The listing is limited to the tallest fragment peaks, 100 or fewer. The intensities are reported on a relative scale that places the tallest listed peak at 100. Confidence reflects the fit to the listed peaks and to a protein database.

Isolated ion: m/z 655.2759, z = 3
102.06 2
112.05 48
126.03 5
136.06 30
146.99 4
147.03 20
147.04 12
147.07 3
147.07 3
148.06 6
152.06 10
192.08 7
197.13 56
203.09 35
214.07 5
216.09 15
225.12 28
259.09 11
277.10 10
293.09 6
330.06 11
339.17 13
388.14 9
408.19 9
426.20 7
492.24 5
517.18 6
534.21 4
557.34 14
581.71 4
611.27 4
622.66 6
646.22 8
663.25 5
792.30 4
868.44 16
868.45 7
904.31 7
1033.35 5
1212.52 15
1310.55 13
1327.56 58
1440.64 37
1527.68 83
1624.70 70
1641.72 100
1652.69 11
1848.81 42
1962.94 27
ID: [Acetyl]-S[Phospho]LNSLDNDDHENNKAR
Estimated probability: 90%
Competing matches: none in contention
Modified residues: acetylation on the N-terminus and phosphorylation on S1
Formula: C74H119N26O35P
Theoretical neutral mass: 1962.8069 Da
Precursor error: -0.5 ppm
Share of listed intensity explained: 46%
Cleavages seen: 6 of 15
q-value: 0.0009
Protein: USP6 N-terminal-like protein (A0A913XDH8)
Protein positions: 2-17
Taxon: Exaiptasia diaphana
Measured neutral mass: 1962.806 Da
What each peak is: 868.44: y7, 492.24: y8++, 1327.56: y11, 1440.64: y12, 1527.68: y13, 1641.72: y14, 1624.70: y14-NH3, 225.12: b2-H3PO4, 339.17: b3-H3PO4, 426.20: b4-H3PO4, 102.06: immonium E

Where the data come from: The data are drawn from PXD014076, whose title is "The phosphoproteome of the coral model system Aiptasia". The sample material stems from Exaiptasia diaphana. Sample details: material: whole anemones; extract: TiO2 phosphopeptide enrichment after high pH fractionation. Digestion enzyme: trypsin. Fragments with a clear isotope pattern were recalculated as singly charged ions.